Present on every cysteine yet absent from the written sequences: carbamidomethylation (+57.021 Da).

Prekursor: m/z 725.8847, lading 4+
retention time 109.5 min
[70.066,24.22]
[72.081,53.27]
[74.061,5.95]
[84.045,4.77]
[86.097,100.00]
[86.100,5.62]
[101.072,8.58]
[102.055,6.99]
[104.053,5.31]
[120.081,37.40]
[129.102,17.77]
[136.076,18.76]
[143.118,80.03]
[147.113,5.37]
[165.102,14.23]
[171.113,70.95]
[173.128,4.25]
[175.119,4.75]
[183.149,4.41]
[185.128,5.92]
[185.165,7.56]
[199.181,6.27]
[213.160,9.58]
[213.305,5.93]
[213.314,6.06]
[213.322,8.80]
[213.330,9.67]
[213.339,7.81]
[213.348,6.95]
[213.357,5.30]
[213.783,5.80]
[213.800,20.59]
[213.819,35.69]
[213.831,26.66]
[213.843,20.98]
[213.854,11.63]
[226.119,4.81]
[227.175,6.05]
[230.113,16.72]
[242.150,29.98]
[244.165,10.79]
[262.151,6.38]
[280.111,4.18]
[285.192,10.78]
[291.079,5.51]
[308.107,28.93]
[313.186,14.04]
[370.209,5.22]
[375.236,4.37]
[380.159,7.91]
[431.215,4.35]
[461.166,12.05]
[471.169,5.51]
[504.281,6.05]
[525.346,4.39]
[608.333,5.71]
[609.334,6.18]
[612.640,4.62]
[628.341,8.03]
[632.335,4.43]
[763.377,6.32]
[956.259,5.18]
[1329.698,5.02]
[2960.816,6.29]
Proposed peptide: AVAAGILQDVHDAVVEGKTFTDIKGSMK
Confidence: weak, 60%
Other candidates: anything else (weak, 40%)
Labelled peaks:
| m/z | ion |
|---|---|
| 86.097 | L/I immonium |
| 143.118 | a2 |
| 171.113 | b2 |
| 72.081 | V immonium |
| 120.081 | F immonium |
| 242.150 | b3 |
| 129.102 | y1-H2O |
| 313.186 | b4 |
| 285.192 | a4 |
| 101.072 | Q immonium |
| 628.341 | y11(2+) |
| 102.055 | E immonium |
| 199.181 | internal-IL-CO |
| 227.175 | internal-IL |
| 74.061 | y1(2+) |
| 147.113 | y1 |
| 104.053 | M immonium |
| 370.209 | b5 |
| 84.045 | E-H2O immonium |

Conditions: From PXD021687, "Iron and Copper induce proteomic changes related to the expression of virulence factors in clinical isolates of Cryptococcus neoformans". The material is from Cryptococcus neoformans VNI. The sample: strain: clinical isolate 2807 (VNI); material: cytoplasmic protein extract of yeast cells; medium: minimal medium. The proteins were cleaved with trypsin. MS used: Q Exactive HF.